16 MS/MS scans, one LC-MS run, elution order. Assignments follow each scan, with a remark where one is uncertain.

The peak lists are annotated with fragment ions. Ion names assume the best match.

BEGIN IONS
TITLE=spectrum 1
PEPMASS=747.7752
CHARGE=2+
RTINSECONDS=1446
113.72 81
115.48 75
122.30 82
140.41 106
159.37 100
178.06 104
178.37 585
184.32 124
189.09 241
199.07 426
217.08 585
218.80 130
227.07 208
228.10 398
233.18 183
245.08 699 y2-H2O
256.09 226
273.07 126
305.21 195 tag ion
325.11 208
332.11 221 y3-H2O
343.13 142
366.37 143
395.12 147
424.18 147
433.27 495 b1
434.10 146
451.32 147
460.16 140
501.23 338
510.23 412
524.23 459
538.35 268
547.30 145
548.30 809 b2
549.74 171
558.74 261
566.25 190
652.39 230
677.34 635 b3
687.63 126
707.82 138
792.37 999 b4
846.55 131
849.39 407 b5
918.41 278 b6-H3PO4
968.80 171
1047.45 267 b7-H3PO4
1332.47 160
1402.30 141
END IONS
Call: [TMTpro]-QDEDGS[Phospho]ESED
ID confidence: 95%
Calculated mass: 1493.5367 Da | Mass error: -0.6 ppm | Protein match: Ribosomal protein eL22-like 1 (Rpl22l1, Q9D7S7) | Location: 113-122

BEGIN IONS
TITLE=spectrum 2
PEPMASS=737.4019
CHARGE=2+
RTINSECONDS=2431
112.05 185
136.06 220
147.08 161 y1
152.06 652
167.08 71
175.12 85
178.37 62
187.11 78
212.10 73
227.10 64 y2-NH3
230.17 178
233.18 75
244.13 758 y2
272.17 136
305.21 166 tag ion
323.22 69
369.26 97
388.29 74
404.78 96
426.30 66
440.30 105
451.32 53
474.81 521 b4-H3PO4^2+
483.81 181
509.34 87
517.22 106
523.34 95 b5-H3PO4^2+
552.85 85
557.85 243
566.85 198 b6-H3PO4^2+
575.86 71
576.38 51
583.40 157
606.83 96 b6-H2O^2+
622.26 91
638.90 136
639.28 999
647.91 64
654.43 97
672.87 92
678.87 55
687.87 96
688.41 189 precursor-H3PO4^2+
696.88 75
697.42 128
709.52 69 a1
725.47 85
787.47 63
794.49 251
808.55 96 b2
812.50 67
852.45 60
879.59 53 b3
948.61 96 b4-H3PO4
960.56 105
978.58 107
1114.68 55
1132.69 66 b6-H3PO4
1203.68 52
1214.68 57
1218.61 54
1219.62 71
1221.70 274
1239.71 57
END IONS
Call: [TMTpro]-K[TMTpro]AAS[Phospho]PSPQ
ID confidence: 85%
Other contenders: [TMTpro]-K[TMTpro]AASPS[Phospho]PQ, probability 10%
Calculated mass: 1472.7885 Da | Mass error: +0.5 ppm | Protein match: Serine/arginine repetitive matrix protein 1 (Srrm1, E9QKA4) | Location: 753-760

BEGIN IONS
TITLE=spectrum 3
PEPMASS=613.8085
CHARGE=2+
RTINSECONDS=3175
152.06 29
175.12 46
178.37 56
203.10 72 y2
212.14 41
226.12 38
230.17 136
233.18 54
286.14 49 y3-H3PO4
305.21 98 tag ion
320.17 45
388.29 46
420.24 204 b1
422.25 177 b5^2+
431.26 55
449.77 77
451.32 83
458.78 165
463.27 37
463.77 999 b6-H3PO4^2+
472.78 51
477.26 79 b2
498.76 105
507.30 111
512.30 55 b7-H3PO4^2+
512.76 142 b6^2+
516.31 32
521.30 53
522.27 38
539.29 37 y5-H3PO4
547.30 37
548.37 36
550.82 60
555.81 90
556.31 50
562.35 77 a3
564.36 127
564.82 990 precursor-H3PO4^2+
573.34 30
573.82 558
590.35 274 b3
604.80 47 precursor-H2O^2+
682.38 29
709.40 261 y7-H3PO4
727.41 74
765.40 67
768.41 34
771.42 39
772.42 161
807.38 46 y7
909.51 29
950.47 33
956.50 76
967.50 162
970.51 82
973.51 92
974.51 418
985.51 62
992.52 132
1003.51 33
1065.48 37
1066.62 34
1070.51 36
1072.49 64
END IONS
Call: [TMTpro]-DGLPRT[Phospho]PS
ID confidence: 99%
Calculated mass: 1225.6029 Da | Mass error: -0.3 ppm | Protein match: Serine/arginine repetitive matrix protein 2 (Srrm2, Q8BTI8) | Location: 1385-1392

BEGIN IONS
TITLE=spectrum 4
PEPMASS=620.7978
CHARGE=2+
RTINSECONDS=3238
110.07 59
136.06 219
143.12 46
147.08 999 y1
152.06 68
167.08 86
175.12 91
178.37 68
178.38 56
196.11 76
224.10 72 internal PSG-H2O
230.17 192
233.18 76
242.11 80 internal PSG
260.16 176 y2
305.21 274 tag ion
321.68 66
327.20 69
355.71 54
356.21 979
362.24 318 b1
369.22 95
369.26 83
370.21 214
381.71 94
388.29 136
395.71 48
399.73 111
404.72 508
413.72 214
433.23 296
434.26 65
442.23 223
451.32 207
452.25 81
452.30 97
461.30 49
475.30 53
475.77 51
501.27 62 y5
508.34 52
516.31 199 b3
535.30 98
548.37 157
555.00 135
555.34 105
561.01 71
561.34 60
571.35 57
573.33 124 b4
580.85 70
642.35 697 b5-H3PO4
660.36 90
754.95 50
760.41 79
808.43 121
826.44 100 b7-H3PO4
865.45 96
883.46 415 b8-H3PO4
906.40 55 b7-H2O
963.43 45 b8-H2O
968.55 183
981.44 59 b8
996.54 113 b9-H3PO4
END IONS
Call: [TMTpro]-GPGGS[Phospho]PSGLQ
ID confidence: 99%
Calculated mass: 1239.5821 Da | Mass error: -0.9 ppm | Protein match: Protein phosphatase 1 regulatory subunit 14A (Ppp1r14a, Q91VC7) | Location: 22-31

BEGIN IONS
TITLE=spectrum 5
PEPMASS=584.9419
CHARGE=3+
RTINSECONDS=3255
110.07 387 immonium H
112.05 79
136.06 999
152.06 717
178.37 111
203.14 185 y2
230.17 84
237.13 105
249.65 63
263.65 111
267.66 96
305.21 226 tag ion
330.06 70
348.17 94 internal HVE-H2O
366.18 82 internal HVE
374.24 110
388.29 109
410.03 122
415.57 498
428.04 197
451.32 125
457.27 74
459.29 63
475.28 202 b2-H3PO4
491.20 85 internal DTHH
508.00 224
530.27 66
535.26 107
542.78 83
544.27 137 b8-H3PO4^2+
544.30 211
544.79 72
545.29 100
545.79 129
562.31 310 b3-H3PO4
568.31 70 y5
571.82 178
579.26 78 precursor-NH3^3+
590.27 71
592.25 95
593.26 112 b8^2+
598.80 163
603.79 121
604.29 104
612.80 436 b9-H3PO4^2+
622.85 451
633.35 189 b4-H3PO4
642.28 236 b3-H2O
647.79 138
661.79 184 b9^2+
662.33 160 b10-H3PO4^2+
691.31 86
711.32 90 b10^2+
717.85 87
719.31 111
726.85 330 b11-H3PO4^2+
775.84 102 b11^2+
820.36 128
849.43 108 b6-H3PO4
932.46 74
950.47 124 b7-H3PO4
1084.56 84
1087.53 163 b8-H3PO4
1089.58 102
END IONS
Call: [TMTpro]-S[Phospho]TSATDTHHVELA
ID confidence: 85%
Other contenders: [TMTpro]-ST[Phospho]SATDTHHVELA, probability 10%
Calculated mass: 1751.8052 Da | Mass error: -0.8 ppm | Protein match: Branched-chain alpha-ketoacid dehydrogenase kinase (Bckdk, O55028) | Location: 31-43

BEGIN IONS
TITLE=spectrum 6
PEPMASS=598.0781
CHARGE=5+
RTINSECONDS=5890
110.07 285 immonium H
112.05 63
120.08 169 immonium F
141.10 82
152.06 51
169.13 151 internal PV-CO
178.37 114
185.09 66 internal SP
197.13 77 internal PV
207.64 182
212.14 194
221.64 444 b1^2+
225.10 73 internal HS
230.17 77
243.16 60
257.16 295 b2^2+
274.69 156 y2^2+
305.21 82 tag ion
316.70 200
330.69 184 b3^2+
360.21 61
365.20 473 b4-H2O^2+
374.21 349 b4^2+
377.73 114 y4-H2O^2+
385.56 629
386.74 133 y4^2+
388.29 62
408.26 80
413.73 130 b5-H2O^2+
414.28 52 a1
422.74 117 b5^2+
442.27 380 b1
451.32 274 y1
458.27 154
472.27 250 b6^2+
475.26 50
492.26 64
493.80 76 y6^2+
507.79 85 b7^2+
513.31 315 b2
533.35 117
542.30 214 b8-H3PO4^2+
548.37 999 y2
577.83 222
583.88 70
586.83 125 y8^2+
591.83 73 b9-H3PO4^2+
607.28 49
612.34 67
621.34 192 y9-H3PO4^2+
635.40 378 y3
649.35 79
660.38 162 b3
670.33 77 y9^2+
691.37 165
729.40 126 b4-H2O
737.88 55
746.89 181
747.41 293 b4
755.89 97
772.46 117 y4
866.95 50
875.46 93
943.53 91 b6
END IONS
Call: [TMTpro]-HAFSPVAS[Phospho]VES[Phospho]AS[Phospho]GETLHSPK[TMTpro]
ID confidence: 95%
Calculated mass: 2985.3573 Da | Mass error: -1.1 ppm | Protein match: Alpha-2-HS-glycoprotein (Ahsg, P29699) | Location: 302-322

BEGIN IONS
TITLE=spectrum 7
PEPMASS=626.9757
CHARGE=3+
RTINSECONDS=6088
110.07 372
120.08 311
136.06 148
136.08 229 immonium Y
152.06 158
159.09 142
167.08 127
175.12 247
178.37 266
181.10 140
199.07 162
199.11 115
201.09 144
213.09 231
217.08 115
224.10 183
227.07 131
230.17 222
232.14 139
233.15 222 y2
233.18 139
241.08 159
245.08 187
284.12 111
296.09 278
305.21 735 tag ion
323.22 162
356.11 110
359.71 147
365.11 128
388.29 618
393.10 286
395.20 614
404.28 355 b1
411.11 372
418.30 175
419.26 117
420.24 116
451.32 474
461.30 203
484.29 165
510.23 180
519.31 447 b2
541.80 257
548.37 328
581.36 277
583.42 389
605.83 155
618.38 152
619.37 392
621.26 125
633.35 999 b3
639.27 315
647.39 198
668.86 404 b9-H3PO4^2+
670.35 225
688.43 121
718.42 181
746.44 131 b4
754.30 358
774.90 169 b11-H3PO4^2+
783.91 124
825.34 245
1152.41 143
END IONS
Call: [TMTpro]-VDNLTYRTS[Phospho]PDTL
ID confidence: 80%
Other contenders: [TMTpro]-VDNLT[Phospho]YRTSPDTL, probability 15%; [TMTpro]-VDNLTYRT[Phospho]SPDTL, probability 5%
Protein match: Serine/arginine-rich splicing factor 2 (Srsf2, Q62093) | Location: 18-30

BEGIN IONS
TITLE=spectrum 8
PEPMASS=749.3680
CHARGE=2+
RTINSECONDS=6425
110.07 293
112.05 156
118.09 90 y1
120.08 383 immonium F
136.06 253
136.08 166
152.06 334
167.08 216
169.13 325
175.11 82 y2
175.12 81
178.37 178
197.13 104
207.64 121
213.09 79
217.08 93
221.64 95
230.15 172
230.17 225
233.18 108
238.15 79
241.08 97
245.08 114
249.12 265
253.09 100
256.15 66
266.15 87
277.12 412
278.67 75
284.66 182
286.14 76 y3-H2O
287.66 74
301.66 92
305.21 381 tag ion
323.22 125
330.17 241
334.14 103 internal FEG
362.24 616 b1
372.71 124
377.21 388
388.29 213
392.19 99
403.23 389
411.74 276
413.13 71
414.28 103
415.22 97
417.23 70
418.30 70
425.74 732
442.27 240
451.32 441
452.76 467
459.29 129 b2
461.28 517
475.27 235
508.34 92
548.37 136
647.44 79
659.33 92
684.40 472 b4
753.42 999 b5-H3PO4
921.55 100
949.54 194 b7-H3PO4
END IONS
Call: [TMTpro]-GPPQS[Phospho]PVFEGV
ID confidence: 99%
Calculated mass: 1496.7237 Da | Mass error: -1.5 ppm | Protein match: Ataxin-2-like protein (Atxn2l, Q7TQH0) | Location: 105-115

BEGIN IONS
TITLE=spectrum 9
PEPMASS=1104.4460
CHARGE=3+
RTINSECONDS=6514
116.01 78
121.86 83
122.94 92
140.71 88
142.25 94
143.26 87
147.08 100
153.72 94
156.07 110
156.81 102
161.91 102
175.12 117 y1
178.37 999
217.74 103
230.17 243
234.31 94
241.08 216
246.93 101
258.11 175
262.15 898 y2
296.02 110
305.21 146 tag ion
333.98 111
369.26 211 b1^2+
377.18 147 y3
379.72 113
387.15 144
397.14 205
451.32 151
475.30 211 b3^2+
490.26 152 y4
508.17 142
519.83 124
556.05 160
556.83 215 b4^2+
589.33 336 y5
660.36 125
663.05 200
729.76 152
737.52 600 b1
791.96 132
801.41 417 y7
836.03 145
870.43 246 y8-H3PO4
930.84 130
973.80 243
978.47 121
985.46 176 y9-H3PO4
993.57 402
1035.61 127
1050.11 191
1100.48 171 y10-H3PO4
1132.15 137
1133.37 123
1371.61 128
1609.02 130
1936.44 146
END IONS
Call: [TMTpro]-K[TMTpro]PDYS[Phospho]S[Phospho]S[Phospho]EEELDDS[Phospho]PDVLDSR
ID confidence: 65%
Other contenders: [TMTpro]-K[TMTpro]PDY[Phospho]SS[Phospho]S[Phospho]EEELDDS[Phospho]PDVLDSR, probability 5%; [TMTpro]-K[TMTpro]PDY[Phospho]S[Phospho]SS[Phospho]EEELDDS[Phospho]PDVLDSR, probability 5%; [TMTpro]-K[TMTpro]PDY[Phospho]S[Phospho]S[Phospho]SEEELDDS[Phospho]PDVLDSR, probability 5%; anything else, probability 20%
Protein match: Biorientation of chromosomes in cell division protein 1-like 1 (Bod1l, E9Q6J5) | Location: 2710-2730

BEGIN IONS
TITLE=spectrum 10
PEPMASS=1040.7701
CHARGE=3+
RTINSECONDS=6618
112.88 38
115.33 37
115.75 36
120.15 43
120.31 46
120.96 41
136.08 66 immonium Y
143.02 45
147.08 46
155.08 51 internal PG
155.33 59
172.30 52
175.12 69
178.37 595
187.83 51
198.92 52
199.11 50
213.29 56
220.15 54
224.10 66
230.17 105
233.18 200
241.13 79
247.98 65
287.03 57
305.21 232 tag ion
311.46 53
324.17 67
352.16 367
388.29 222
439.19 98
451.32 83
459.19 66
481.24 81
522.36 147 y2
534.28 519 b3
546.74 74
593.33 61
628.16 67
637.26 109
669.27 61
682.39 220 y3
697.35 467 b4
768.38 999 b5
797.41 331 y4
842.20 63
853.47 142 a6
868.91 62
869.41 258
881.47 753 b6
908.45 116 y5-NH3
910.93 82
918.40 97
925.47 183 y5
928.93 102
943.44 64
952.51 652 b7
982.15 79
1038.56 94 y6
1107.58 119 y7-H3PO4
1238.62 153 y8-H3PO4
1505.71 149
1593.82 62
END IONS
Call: [TMTpro]-GGDYALAPGS[Phospho]QS[Phospho]SEMS[Phospho]LQDC[Carbamidomethyl]K[TMTpro]A
ID confidence: 45%
Other contenders: [TMTpro]-GGDYALAPGS[Phospho]QSS[Phospho]EMS[Phospho]LQDC[Carbamidomethyl]K[TMTpro]A, probability 35%; [TMTpro]-GGDYALAPGSQS[Phospho]S[Phospho]EMS[Phospho]LQDC[Carbamidomethyl]K[TMTpro]A, probability 20%

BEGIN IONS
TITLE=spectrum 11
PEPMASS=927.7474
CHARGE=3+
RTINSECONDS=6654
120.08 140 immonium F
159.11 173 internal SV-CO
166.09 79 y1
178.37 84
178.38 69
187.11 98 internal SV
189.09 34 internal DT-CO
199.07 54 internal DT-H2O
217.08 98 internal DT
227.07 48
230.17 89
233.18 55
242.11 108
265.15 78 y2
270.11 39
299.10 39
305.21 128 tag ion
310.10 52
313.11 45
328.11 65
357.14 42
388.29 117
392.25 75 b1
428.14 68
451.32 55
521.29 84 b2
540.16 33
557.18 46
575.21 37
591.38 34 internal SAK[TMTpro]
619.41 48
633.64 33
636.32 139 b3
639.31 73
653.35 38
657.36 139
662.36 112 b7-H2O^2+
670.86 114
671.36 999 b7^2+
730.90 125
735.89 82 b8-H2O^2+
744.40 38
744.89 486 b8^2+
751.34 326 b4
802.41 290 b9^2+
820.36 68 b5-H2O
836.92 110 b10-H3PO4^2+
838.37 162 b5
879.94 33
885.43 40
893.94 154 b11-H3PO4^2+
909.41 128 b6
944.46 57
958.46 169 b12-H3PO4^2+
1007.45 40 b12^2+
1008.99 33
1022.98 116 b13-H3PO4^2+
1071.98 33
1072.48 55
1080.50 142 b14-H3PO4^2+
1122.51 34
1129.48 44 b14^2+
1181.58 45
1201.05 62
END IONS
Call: [TMTpro]-SEDDSAK[TMTpro]FDS[Phospho]NEEDTASVF
ID confidence: 99%
Calculated mass: 2780.2199 Da | Mass error: +0.2 ppm | Protein match: DNA topoisomerase 2-beta (Top2b, Q64511) | Location: 1444-1462

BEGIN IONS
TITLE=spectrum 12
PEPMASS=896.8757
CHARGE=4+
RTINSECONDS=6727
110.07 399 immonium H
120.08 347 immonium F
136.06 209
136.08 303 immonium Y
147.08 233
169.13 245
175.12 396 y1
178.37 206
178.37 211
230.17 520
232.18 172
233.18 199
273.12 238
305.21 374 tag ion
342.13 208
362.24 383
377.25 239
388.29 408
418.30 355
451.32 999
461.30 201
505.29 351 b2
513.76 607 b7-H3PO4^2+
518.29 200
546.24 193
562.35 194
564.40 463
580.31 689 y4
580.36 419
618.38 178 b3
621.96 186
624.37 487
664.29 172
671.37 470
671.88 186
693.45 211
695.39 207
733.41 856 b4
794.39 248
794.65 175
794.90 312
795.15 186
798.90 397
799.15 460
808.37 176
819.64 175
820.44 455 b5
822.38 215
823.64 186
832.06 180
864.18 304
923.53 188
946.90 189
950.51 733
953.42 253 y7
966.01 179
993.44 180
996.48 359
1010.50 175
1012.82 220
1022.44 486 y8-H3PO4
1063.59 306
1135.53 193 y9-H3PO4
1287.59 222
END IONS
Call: [TMTpro]-AEIDSHS[Phospho]FGEK[TMTpro]NS[Phospho]T[Phospho]LS[Phospho]EEDYIER
ID confidence: 85%
Other contenders: anything else, probability 15%
Calculated mass: 3583.4732 Da | Mass error: +0.1 ppm | Protein match: BCL2/adenovirus E1B 19 kDa protein-interacting protein 3 (Bnip3, O55003) | Location: 73-95

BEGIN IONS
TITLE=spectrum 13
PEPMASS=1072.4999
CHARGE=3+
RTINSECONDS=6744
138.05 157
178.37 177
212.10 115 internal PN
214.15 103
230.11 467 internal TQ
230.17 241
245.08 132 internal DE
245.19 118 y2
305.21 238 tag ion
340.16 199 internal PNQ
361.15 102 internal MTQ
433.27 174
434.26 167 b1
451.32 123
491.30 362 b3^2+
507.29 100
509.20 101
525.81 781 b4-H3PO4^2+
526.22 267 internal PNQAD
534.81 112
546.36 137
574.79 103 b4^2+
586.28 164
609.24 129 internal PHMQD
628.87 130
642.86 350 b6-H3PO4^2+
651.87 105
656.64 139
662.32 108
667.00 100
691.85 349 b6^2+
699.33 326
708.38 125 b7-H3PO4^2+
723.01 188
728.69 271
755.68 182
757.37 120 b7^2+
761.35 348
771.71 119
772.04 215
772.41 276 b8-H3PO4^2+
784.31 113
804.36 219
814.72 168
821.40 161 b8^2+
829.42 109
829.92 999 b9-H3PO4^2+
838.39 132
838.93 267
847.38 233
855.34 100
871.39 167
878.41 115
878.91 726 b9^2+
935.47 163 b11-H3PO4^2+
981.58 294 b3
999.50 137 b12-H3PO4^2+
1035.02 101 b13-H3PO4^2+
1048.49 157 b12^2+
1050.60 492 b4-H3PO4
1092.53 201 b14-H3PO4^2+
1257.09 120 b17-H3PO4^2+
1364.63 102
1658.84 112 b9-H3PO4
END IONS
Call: [TMTpro]-EK[TMTpro]DS[Phospho]PHMQDPNQADEEAMTQII
ID confidence: 99%
Calculated mass: 3214.4809 Da | Mass error: -0.9 ppm | Protein match: Nuclear transcription factor Y subunit alpha (Nfya, P23708) | Location: 322-343

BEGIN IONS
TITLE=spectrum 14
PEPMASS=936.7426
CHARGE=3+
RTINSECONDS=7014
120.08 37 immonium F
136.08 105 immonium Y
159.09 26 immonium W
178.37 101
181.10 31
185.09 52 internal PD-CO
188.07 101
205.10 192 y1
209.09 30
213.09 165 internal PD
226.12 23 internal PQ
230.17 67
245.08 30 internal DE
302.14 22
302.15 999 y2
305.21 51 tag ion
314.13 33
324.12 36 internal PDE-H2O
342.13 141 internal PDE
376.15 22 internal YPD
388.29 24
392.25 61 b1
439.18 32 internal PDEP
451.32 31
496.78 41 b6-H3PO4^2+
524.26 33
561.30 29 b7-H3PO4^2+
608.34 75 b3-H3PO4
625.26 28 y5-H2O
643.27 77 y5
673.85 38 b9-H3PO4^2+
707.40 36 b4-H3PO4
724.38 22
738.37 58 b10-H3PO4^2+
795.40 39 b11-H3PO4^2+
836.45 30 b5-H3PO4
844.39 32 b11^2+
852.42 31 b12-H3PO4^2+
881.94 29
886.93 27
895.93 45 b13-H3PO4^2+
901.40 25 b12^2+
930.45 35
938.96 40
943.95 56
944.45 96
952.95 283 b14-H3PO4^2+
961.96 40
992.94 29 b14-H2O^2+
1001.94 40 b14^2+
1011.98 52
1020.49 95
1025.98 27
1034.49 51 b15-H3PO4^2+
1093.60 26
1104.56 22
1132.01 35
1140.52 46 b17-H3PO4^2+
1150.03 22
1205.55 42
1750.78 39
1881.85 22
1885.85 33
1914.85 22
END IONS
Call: [TMTpro]-SFS[Phospho]VEREPQENNSNYPDEPW
ID confidence: 98%
Calculated mass: 2807.2037 Da | Mass error: +0.8 ppm | Protein match: RalBP1-associated Eps domain-containing protein 2 (Reps2, Q80XA6) | Location: 243-262

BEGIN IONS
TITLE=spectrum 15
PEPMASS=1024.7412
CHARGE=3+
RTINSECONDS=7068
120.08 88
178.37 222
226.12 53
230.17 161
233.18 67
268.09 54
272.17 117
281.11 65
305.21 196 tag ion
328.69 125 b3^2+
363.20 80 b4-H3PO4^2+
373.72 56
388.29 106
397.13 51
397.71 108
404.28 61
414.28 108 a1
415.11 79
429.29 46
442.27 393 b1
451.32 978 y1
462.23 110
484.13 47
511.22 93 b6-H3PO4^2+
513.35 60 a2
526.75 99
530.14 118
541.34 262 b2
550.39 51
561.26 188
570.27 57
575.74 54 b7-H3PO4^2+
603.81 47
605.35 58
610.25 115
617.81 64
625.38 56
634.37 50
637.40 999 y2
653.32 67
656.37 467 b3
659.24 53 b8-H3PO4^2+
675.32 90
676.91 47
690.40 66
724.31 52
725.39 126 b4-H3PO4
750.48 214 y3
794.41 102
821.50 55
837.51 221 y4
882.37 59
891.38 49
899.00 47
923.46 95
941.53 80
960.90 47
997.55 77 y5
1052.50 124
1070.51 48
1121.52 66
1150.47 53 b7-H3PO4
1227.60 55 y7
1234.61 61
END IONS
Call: [TMTpro]-HVDS[Phospho]S[Phospho]EES[Phospho]LDSDDDC[Carbamidomethyl]SLWK[TMTpro]
ID confidence: 95%
Calculated mass: 3071.2043 Da | Mass error: -0.8 ppm | Protein match: Phosphorylated adapter RNA export protein (Phax, Q9JJT9) | Location: 53-71

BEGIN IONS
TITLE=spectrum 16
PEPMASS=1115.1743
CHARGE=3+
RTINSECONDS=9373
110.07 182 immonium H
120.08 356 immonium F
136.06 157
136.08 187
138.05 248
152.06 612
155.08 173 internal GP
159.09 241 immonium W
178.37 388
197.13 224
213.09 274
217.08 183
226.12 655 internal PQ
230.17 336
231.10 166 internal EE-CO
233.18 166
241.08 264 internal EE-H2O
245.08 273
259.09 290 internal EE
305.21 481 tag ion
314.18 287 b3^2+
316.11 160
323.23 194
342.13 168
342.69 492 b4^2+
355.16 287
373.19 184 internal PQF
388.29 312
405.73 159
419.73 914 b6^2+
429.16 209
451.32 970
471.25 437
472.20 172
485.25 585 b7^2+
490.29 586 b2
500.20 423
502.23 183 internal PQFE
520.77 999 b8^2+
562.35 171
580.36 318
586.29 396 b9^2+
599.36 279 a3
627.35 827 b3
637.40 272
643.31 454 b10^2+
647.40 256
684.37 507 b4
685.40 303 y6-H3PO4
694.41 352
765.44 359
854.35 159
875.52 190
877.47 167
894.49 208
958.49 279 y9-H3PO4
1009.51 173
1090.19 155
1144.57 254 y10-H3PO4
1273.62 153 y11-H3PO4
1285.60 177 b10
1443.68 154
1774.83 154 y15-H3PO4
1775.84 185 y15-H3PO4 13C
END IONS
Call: [TMTpro]-ANHGPGMAMNWPQFEEWSADLNRT[Phospho]LS
ID confidence: 85%
Other contenders: [TMTpro]-ANHGPGMAMNWPQFEEWS[Phospho]ADLNRTLS, probability 10%
Calculated mass: 3342.4912 Da | Mass error: +2.9 ppm | Protein match: Protein kinase C and casein kinase substrate in neurons protein 2 (Pacsin2, Q9WVE8) | Location: 288-313

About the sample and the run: Taxon: Mus musculus. Mouse pancreas tissue from a KRAS G12D PanIN model was analysed to study the role of BCKDK and BCKDH complex loss in pancreatic neoplasia. Phosphopeptides were enriched and quantified with TMT 16-plex labelling. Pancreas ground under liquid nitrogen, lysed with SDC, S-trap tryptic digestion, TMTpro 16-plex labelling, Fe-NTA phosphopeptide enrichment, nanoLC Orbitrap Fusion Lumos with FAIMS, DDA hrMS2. enzyme=trypsin. Which instrument and fragmentation? Orbitrap Fusion Lumos and HCD.